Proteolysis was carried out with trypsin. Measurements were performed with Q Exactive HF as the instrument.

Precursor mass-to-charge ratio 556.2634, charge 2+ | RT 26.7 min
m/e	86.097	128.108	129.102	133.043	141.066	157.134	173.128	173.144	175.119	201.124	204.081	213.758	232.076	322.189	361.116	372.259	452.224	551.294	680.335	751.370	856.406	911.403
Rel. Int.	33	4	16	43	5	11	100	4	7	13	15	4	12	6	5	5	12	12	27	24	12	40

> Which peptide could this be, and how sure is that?
SIC(cam)AEVNYR
Reliability: almost certain, 99%

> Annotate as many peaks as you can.
175.119  y1+
452.224  y3+
551.294  y4+
680.335  y5+
751.370  y6+
911.403  y7+
201.124  b2+
173.128  a2+
204.081  internal C(cam)A-CO
232.076  internal C(cam)A
361.116  internal C(cam)AE
86.097  imm(L/I)
133.043  imm(C(cam))

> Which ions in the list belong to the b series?
b2.

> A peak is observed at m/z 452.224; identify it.
The ion observed at m/z 452.224 is y3+. It represents the last 3 residues (NYR), charge 1+.

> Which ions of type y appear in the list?
y1, y3, y4, y5, y6 and y7.